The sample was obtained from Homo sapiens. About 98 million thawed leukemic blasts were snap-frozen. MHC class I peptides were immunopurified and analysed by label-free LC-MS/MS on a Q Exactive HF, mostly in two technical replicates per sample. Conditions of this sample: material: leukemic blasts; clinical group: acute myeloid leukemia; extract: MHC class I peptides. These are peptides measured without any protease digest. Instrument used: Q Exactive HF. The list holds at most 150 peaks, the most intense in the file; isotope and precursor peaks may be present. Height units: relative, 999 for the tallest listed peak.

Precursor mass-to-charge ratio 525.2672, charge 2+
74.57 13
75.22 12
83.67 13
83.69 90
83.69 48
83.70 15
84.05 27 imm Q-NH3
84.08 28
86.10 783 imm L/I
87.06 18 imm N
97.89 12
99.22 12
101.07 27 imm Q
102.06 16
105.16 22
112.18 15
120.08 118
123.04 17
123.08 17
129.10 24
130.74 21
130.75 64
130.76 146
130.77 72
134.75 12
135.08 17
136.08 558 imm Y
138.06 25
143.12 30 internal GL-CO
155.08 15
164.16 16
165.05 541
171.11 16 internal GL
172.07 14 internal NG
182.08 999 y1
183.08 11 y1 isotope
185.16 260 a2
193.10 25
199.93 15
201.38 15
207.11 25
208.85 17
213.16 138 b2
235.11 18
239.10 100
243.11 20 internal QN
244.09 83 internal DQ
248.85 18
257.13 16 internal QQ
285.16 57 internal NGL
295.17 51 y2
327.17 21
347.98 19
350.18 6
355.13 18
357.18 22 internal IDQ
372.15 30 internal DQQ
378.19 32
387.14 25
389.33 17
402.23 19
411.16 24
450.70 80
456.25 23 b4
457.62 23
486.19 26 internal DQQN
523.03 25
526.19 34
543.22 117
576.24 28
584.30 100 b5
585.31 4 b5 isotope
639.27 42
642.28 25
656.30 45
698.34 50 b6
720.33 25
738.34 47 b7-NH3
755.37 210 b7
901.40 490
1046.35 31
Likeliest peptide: VIDQQNGLY
Reliability: high, 99%
Mods: none
Mass error: +0.9 ppm
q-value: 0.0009
Measured neutral mass: 1048.520 Da